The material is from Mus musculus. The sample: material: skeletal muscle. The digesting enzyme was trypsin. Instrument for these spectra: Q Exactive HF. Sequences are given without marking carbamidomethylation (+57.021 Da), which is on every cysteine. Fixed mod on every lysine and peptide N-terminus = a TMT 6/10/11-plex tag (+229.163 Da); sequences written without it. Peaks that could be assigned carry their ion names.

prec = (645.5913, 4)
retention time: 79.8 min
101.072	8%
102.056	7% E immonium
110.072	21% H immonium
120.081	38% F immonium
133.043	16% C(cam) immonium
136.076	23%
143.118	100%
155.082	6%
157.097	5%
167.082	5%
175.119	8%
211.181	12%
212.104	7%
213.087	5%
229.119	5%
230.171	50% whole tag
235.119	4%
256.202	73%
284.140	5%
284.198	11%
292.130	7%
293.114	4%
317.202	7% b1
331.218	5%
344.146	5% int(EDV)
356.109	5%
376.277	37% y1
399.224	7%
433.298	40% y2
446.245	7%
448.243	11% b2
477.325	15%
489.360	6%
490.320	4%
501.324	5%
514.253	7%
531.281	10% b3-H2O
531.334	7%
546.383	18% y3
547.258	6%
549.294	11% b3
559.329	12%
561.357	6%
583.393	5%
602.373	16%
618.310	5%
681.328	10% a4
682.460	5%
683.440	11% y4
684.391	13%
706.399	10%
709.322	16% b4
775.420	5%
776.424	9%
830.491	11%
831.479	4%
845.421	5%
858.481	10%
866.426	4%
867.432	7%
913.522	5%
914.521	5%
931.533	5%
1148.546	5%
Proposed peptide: SMTCPSTGLEEDVLFHIGK [90%]
Modified residues: only the fixed ones
Chemical formula: C107[13C]8H185N25[15N]2O35S2
Share of listed intensity explained: 38%
Cleavages seen: 8 of 18
Taxon: Mus musculus
Precursor neutral mass: 2578.336 Da
Residues the ladder does not order: P5-F15